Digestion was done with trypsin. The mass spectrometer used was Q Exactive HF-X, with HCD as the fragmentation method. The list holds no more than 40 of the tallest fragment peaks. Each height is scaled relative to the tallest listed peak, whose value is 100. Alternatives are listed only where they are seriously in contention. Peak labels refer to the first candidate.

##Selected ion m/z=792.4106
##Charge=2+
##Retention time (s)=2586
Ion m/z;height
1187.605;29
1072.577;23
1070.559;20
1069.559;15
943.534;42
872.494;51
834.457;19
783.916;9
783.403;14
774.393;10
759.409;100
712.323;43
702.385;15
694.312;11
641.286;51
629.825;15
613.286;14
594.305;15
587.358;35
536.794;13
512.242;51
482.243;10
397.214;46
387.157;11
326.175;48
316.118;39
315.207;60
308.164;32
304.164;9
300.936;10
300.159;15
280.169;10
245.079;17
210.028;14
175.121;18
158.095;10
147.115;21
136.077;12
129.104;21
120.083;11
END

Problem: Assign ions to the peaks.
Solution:
147.12	y1+
315.21	y3+
587.36	y6+
702.39	y7+
759.41	y8+
872.49	y9+
943.53	y10+
1072.58	y11+
536.79	y11++
1187.61	y12+
594.31	y12++
629.83	y13++
326.18	b3+
397.21	b4+
512.24	b5+
641.29	b6+
712.32	b7+
129.10	y1-H2O+
308.16	b3-H2O+
694.31	b7-H2O+
613.29	a6+
783.40	parent-H2O++
245.08	int(DE)
300.16	int(LAD)
316.12	int(ADE)
387.16	int(ADEA)

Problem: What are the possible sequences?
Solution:
* [-17.0265]-QTLADEALGDGSKPAK - 99%

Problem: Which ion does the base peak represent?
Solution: That peak, m/z 759.409, is y8+: the last 8 residues (GDGSKPAK), charge 1+.

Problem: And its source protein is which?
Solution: Peptide ABC transporter substrate-binding protein (KII88_08875, A0AB35G295, Leuconostoc gelidum), residues 318 to 333 (shared; other genes: 2).